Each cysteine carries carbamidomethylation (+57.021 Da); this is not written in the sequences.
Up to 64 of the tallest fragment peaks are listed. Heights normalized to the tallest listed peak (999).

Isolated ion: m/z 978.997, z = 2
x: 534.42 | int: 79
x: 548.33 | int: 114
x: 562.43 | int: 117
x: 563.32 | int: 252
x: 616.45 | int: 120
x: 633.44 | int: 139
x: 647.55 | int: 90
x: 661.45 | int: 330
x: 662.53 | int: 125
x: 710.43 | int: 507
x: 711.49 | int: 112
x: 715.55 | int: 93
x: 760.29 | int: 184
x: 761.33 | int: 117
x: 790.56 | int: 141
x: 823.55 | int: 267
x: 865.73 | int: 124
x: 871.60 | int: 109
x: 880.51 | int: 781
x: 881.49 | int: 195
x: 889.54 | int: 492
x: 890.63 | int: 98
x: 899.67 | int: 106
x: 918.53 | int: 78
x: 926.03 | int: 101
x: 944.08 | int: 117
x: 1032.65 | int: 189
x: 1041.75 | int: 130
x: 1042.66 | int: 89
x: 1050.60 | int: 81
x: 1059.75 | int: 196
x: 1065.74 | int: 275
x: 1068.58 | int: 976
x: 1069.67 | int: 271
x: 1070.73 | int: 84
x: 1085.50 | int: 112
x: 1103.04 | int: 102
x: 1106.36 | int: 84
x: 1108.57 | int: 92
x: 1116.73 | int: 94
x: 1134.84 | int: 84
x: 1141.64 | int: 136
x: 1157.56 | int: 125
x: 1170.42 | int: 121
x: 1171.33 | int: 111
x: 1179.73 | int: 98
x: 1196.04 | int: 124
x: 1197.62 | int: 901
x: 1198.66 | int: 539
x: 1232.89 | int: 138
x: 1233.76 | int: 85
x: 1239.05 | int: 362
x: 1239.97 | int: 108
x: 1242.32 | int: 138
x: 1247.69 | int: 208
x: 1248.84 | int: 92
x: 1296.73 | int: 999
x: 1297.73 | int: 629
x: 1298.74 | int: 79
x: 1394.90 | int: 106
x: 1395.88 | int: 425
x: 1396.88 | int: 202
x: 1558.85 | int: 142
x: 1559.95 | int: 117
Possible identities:
  LGVEYVVESTGLFTEADK | secure, 99%
Mods: none
Molecular formula: C88H137N19O31
Theoretical neutral mass: 1955.9728 Da
Intensity explained: 67%
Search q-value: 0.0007
Order not shown by the fragments: L1-E4, S9-T10, T14-K18
Marked peaks:
- y12+, 1296.73
- y10+, 1068.58
- y11+, 1197.62
- y8+, 880.51
- y12+ isotope, 1297.73
- y11+ isotope, 1198.66
- y6+, 710.43
- b8+, 889.54
- y13+, 1395.88
- b6+, 661.45
- y10+ isotope, 1069.67
- y7+, 823.55
- y5+, 563.32
- b12+, 1247.69
- y13+ isotope, 1396.88
- y8+ isotope, 881.49
- y14+, 1558.85
- a6+, 633.44
- b6+ isotope, 662.53
- b5+, 562.43
- y14+ isotope, 1559.95
- y6+ isotope, 711.49
- b8-H2O+, 871.60
- b13+, 1394.90
- b8+ isotope, 890.63
- b12+ isotope, 1248.84
- y10-H2O+, 1050.60
- a5+, 534.42

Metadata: The biological source of the sample is Euglena gracilis. Conditions of this sample: strain: Z1; medium: Hutner's medium; material: flagellar fraction. Cleavage enzyme: trypsin. MS/MS on LTQ Orbitrap Velos, fragmentation by CID. MS2 resolution: low (0.5 m/z tolerance).